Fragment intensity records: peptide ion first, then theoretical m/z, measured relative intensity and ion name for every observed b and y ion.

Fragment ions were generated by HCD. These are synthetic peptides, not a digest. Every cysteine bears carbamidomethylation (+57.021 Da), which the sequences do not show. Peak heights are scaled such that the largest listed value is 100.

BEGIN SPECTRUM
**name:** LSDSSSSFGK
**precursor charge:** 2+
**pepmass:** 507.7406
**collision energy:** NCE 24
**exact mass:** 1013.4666
#mz  rel. int. [%]  label
147.113  21  y1
201.123  89  b2
204.134  16  y2
316.150  10  b3
351.203  7  y3
403.182  5  b4
451.199  8  y9++
525.267  8  y5
612.299  37  y6
699.331  26  y7
814.358  100  y8
901.390  75  y9
END SPECTRUM

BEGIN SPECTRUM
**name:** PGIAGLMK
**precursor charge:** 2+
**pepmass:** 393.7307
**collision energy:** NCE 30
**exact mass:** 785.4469
#mz  rel. int. [%]  label
147.113  71  y1
155.081  49  b2
268.166  18  b3
278.153  27  y2
396.224  15  b5
448.259  19  y4
509.308  16  b6
519.296  37  y5
632.380  17  y6
689.401  100  y7
END SPECTRUM

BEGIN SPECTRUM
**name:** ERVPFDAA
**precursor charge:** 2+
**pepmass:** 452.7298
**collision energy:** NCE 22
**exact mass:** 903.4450
#mz  rel. int. [%]  label
161.092  36  y2
241.640  2  b4++
276.119  6  y3
286.151  5  b2
315.174  1  b5++
372.687  21  b6++
385.219  18  b3
408.206  88  b7++
423.187  1  y4
482.272  2  b4
520.240  9  y5
619.309  3  y6
629.341  21  b5
744.367  100  b6
815.405  38  b7
END SPECTRUM

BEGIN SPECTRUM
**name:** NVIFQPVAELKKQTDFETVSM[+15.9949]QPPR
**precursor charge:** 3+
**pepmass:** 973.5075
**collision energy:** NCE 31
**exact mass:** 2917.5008
#mz  rel. int. [%]  label
175.119  3  y1
214.119  100  b2
272.172  3  y2
327.203  64  b3
369.224  22  y3
474.271  11  b4
497.283  5  y4
602.330  4  b5
644.318  2  y5
731.350  13  y6
748.435  1  b13++
830.419  5  y7
840.406  3  y14++
904.454  4  y15++
930.007  1  b16++
931.467  9  y8
960.996  4  y16++
1025.517  3  y17++
1060.509  6  y9
1061.036  4  y18++
1111.615  3  b10
1159.096  51  y20++
1207.578  10  y10
1223.126  4  y21++
1296.660  16  y22++
1322.604  4  y11
1353.202  6  y23++
1423.652  7  y12
1551.711  7  y13
1679.806  7  y14
1807.901  2  y15
END SPECTRUM

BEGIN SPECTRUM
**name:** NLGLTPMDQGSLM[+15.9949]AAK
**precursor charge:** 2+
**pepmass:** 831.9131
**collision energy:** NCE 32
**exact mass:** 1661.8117
#mz  rel. int. [%]  label
147.113  9  y1
218.150  4  y2
228.134  94  b2
285.156  77  b3
289.187  6  y3
398.240  16  b4
436.222  8  y4
499.287  17  b5
549.307  5  y5
582.773  39  y11++
633.297  13  y12++
636.339  4  y6
693.360  12  y7
821.419  13  y8
936.445  15  y9
1067.486  8  y10
1164.539  100  y11
1265.586  28  y12
1378.671  3  y13
1435.692  9  y14
END SPECTRUM

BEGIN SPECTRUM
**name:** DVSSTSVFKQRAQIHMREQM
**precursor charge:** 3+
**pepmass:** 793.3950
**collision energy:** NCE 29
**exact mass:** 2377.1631
#mz  rel. int. [%]  label
150.058  3  y1
215.103  42  b2
278.117  1  y2
302.135  15  b3
389.167  2  b4
416.184  3  y6++
490.214  1  b5
563.261  1  y4
577.246  2  b6
618.323  2  b11++
650.324  8  y10++
653.841  2  b12++
694.301  4  y5
714.353  19  y11++
717.870  3  b13++
774.412  4  b14++
778.401  24  y12++
831.360  6  y6
842.942  2  b15++
851.935  57  y13++
901.469  27  y14++
944.985  52  y15++
986.513  2  b17++
995.509  38  y16++
1039.025  39  y17++
1072.503  2  y8
1082.541  100  y18++
1143.540  2  y9
END SPECTRUM

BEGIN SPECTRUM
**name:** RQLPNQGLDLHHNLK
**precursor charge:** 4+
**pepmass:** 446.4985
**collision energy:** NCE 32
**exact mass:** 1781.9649
#mz  rel. int. [%]  label
147.113  18  y1
248.156  2  b4++
260.197  6  y2
285.167  67  b2
305.177  4  b5++
324.682  8  y5++
369.206  7  b6++
374.240  10  y3
381.224  16  y6++
398.251  100  b3
430.230  2  y11+++
438.738  13  y7++
462.581  2  y12+++
495.280  8  y8++
511.299  23  y4
523.791  26  y9++
546.294  3  b14+++
587.820  3  y10++
609.347  18  b5
644.841  3  y11++
648.358  15  y5
693.368  4  y12++
705.373  2  b12++
761.442  6  y6
876.469  9  y7
1046.574  2  y9
END SPECTRUM

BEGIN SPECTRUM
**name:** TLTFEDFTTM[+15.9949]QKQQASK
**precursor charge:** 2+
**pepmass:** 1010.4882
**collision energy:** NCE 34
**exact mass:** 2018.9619
#mz  rel. int. [%]  label
147.113  48  y1
215.139  100  b2
234.145  52  y2
305.182  55  y3
316.187  64  b3
433.241  26  y4
561.299  43  y5
657.330  17  y11++
689.394  41  y6
707.325  29  b6
779.364  32  y13++
817.453  35  y7
964.488  24  y8
1065.536  46  y9
1166.583  32  y10
1428.679  30  y12
1557.721  28  y13
END SPECTRUM

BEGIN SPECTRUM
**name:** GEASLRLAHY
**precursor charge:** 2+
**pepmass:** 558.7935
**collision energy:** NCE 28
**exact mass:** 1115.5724
#mz  rel. int. [%]  label
182.081  10  y1
187.071  24  b2
258.108  7  b3
319.140  38  y2
345.140  3  b4
364.208  1  b7++
386.727  1  y6++
390.177  6  y3
399.727  3  b8++
430.243  7  y7++
458.225  1  b5
465.761  44  y8++
468.257  100  b9++
503.261  4  y4
530.283  8  y9++
614.326  7  b6
659.362  8  y5
727.410  7  b7
772.446  7  y6
798.447  72  b8
859.478  16  y7
930.516  21  y8
END SPECTRUM

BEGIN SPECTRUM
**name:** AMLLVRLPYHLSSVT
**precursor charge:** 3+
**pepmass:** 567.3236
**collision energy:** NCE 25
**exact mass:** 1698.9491
#mz  rel. int. [%]  label
110.071  2  imm(H)
120.066  80  y1
203.085  29  b2
219.134  2  y2
316.169  10  b3
342.715  3  b6++
586.825  3  y10++
597.844  13  b10++
636.359  20  y11++
654.386  15  b11++
692.901  39  y12++
697.902  25  b12++
741.419  47  b13++
749.443  100  y13++
790.953  33  b14++
814.963  7  y14++
903.457  3  y8
1057.623  3  b9
END SPECTRUM

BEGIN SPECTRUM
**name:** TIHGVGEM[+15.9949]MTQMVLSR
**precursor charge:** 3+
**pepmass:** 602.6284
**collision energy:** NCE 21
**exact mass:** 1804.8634
#mz  rel. int. [%]  label
175.119  13  y1
262.151  39  y2
303.176  11  y5++
367.205  17  y6++
375.235  56  y3
417.729  22  y7++
421.197  46  b8++
474.303  68  y4
486.717  23  b9++
508.288  10  b5
537.241  64  b10++
556.767  11  y9++
601.271  45  b11++
605.344  95  y5
666.791  32  b12++
694.352  13  b7
733.403  100  y6
834.450  37  y7
841.387  26  b8
965.491  11  y8
972.428  18  b9
END SPECTRUM

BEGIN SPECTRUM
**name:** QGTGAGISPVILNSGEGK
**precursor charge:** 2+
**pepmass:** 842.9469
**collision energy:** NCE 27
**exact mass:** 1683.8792
#mz  rel. int. [%]  label
147.113  11  y1
186.087  8  b2
204.134  9  y2
287.135  14  b3
390.198  10  y4
415.194  11  b5
477.230  11  y5
585.299  19  b7
591.273  18  y6
672.331  11  b8
704.357  29  y7
817.441  14  y8
1013.563  79  y10
1100.595  100  y11
1213.679  12  y12
1270.700  28  y13
1398.759  13  y15
END SPECTRUM

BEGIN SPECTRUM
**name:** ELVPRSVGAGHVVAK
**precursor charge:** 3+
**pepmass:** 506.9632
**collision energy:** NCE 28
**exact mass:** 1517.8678
#mz  rel. int. [%]  label
147.113  6  y1
159.113  1  y3++
218.150  4  y2
243.134  17  b2
277.176  4  y5++
305.687  4  y6++
317.218  4  y3
341.206  3  y7++
342.202  2  b3
369.716  7  y8++
416.287  4  y4
419.251  1  y9++
419.743  1  b8++
462.767  1  y10++
540.817  4  y11++
552.301  2  b11++
553.346  2  y5
589.344  100  y12++
601.836  1  b12++
610.367  6  y6
638.878  44  y13++
651.370  1  b13++
681.404  2  y7
682.388  1  b6
686.888  4  b14++
695.420  6  y14++
738.426  9  y8
781.457  1  b7
837.494  1  y9
838.478  1  b8
924.526  1  y10
966.537  1  b10
END SPECTRUM